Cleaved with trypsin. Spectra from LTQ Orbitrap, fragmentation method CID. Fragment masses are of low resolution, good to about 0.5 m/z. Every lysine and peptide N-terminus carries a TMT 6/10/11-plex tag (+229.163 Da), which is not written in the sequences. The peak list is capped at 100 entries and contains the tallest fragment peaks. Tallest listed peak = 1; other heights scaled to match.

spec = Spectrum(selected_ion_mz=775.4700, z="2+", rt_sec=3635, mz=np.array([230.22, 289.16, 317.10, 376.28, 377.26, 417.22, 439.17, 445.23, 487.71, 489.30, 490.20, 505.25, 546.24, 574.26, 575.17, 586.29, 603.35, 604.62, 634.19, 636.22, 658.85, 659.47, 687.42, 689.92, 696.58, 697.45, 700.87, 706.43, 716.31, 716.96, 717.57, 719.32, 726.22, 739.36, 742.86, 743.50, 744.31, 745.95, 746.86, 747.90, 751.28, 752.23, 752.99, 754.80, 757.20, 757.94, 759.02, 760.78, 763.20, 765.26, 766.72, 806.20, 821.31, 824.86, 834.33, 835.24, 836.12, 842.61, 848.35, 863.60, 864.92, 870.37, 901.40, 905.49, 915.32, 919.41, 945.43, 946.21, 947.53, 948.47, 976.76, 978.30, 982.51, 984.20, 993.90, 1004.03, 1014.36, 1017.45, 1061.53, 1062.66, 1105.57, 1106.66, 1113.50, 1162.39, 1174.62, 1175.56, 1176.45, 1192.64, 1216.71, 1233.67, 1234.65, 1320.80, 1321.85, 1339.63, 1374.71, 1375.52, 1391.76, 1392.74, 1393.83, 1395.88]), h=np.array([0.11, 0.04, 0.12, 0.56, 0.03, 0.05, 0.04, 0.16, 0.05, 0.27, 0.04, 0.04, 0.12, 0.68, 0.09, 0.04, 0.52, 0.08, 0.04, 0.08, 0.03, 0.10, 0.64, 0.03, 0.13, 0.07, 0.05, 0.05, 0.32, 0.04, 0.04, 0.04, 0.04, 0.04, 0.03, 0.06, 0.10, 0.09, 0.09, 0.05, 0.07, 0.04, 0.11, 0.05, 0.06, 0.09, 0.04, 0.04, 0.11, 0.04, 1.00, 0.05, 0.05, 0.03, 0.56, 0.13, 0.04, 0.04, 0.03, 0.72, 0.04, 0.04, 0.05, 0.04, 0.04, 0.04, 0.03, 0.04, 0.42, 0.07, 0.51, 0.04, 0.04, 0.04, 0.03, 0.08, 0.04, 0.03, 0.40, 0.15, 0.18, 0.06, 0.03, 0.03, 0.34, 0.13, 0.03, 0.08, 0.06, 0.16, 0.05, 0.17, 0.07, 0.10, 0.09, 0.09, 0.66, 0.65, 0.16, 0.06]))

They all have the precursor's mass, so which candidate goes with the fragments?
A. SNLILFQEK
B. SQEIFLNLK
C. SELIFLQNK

Answer: B
For the b and y ions, the match counts are 5 for A, 16 for B and 5 for C.

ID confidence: confident, 99%
Fragment annotation: 766.72 is p-H2O 2+; 863.60 is y5; 574.26 is b3; 687.42 is b4; 834.33 is b5; 376.28 is y1; 603.35 is y3; 976.76 is y6; 947.53 is b6; 1061.53 is b7; 1174.62 is b8; 716.31 is y4; 489.30 is y2; 1105.57 is y7; 445.23 is b2; 1233.67 is y8; 1062.66 is b7 M+1; 1175.56 is b8 M+1; 835.24 is b5 M+1; 317.10 is b1; 546.24 is a3; 575.17 is b3 M+1; 948.47 is b6 M+1; 1106.66 is y7 M+1; 1216.71 is y8-NH3; 1234.65 is y8 M+1; 417.22 is a2; 289.16 is a1; 490.20 is y2 M+1; 586.29 is y3-NH3; 377.26 is y1 M+1